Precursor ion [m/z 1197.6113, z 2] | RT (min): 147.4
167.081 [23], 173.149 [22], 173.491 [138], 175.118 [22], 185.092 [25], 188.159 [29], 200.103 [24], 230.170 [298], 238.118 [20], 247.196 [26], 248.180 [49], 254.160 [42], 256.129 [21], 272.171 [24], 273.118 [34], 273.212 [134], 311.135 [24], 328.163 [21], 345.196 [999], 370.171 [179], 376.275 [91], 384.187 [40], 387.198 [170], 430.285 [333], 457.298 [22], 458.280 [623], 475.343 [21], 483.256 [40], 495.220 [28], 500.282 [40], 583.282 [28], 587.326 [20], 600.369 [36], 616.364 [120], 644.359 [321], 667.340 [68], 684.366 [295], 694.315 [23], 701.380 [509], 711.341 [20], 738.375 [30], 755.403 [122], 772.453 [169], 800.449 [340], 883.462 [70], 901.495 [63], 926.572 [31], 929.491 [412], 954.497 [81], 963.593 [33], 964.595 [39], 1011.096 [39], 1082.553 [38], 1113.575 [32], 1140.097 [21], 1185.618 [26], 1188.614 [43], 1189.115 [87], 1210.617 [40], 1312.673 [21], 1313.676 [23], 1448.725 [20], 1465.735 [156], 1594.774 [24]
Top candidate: (tmt)-DIWGVEPSAQQAQAPSLPRD (firm, 99%)
PTMs: a TMT 6/10/11-plex tag on the N-terminus
Formula: C102[13C]4H165N28[15N]O34
Calculated mass: 2393.2178 Da
Mass error: -4.1 ppm
Matched intensity: 87%
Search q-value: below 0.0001
Observed mass: 2393.208 Da
Order not fixed by the main ion series: P7-S8, P15-S16, P18-D20
Peak annotations: 167.081 -> internal-PS-H2O; 185.092 -> internal-PS; 200.103 -> internal-AQ; 230.170 -> tag ion; 238.118 -> internal-PSA-H2O; 254.160 -> internal-PR; 256.129 -> internal-PSA; 273.118 -> y2-NH3+; 328.163 -> internal-AQQ; 345.196 -> b1+; 370.171 -> y3-NH3+; 384.187 -> internal-PSAQ; 387.198 -> y3+; 430.285 -> a2+; 458.280 -> b2+; 483.256 -> y4-NH3+; 500.282 -> y4+; 583.282 -> internal-PSAQQA; 616.364 -> a3+; 644.359 -> b3+; 667.340 -> y6-NH3+; 684.366 -> y6+; 701.380 -> b4+; 738.375 -> y7-NH3+; 755.403 -> y7+; 772.453 -> a5+; 800.449 -> b5+; 883.462 -> y8+; 901.495 -> a6+; 929.491 -> b6+; 954.497 -> y9+; 1082.553 -> y10+; 1113.575 -> b8+; 1188.614 -> precursor-H2O++; 1189.115 -> precursor-H2O++ iso1; 1210.617 -> y11+; 1312.673 -> b10+; 1313.676 -> b10+ iso1; 1465.735 -> y14+; 1594.774 -> y15+

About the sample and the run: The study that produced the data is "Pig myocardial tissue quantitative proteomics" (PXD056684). Biological source: Sus scrofa domesticus. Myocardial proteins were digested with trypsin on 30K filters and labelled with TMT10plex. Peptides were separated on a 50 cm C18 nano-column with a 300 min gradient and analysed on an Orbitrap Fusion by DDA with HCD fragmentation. The sample: strain: Large White; material: myocardial tissue. Digest: trypsin. Acquisition: HCD on Orbitrap Fusion.